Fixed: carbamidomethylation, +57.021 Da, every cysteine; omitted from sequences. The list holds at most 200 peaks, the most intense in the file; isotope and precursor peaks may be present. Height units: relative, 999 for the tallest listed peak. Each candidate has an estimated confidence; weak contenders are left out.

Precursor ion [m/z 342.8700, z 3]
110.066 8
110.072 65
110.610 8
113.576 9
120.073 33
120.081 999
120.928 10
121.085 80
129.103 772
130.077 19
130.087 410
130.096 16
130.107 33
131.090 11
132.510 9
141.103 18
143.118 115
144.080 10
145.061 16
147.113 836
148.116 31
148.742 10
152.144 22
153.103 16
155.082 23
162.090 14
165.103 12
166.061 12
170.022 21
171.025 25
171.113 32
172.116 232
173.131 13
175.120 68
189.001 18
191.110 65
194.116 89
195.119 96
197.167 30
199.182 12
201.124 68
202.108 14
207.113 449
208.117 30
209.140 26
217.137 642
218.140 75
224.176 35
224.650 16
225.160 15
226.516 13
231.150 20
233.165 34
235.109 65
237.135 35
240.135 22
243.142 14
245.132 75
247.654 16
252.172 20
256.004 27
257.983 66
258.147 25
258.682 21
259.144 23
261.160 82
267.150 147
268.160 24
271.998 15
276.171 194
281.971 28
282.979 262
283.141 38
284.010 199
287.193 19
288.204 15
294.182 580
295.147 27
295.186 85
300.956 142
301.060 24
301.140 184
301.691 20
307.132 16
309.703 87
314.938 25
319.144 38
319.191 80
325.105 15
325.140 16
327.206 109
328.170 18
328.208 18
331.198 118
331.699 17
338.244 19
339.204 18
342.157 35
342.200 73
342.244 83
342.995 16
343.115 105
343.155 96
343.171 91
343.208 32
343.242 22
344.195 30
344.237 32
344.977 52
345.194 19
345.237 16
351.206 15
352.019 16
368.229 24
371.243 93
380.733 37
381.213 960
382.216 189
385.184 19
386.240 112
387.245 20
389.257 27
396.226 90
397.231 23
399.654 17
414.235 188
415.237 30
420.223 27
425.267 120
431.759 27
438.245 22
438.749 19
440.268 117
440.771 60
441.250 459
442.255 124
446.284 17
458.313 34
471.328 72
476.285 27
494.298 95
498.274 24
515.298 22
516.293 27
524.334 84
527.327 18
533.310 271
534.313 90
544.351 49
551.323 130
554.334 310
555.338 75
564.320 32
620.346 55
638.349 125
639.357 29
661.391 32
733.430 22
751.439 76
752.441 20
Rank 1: FKLSGLSFK
Confidence: 99%
Molecular formula: C50H79N11O12 | Theoretical neutral mass: 1025.5910 Da | Precursor mass error: -2.7 ppm | Explained intensity: 53% | From protein: MARCKS-related protein (MARCKSL1, P49006) | Protein positions: 98-106 | Observed mass: 1025.588 Da | Order not fixed by the main ion series: none
Marked peaks:
- 147.113: y1
- 294.182: y2
- 381.213: y3
- 191.110: y3²⁺
- 494.298: y4
- 247.654: y4²⁺
- 551.323: y5
- 638.349: y6
- 751.439: y7
- 440.268: y8²⁺
- 276.171: b2
- 389.257: b3
- 476.285: b4
- 533.310: b5
- 733.430: b7
- 129.103: y1-H2O
- 130.087: y1-NH3
- 620.346: y6-H2O
- 431.759: y8-NH3²⁺
- 259.144: b2-NH3
- 130.077: b2-NH3²⁺
- 371.243: b3-H2O
- 515.298: b5-H2O
- 143.118: int GL-CO
- 145.061: int SG
- 171.113: int GL
- 201.124: int LS
- 207.113: int SF-CO
- 235.109: int SF
- 240.135: int LSG-H2O
- 258.147: int LSG
- 386.240: int KLSG
- 120.081: imm(F)
- 121.085: imm(F) iso1
- 131.090: y1-NH3 iso1
- 148.116: y1 iso1
- 208.117: int SF-CO iso1
- 295.186: y2 iso1
- 382.216: y3 iso1
- 387.245: int KLSG iso1
- 440.771: y8²⁺ iso1
- 534.313: b5 iso1
- 639.357: y6 iso1
- 752.441: y7 iso1

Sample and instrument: Biological source: Homo sapiens. Frag. method: HCD.